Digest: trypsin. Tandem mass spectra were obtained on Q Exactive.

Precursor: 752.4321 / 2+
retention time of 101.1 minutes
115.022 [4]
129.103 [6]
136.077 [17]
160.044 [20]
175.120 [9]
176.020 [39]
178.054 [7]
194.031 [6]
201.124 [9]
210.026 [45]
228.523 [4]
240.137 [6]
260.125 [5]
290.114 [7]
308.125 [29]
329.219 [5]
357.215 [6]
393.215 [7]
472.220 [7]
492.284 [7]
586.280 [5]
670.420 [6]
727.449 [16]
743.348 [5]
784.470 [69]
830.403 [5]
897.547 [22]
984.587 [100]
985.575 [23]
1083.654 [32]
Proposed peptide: YGSLVSLGGPVVLSR
Match confidence: 99%
Mods: none | Precursor error: +2.6 ppm | Bonds covered: 8 of 14
What each peak is: 984.587 = y10, 784.470 = y8, 1083.654 = y11, 308.125 = b3, 897.547 = y9, 136.077 = Y immonium, 727.449 = y7, 175.120 = y1, 201.124 = internal SL, 290.114 = b3-H2O, 670.420 = y6, 357.215 = internal GSLV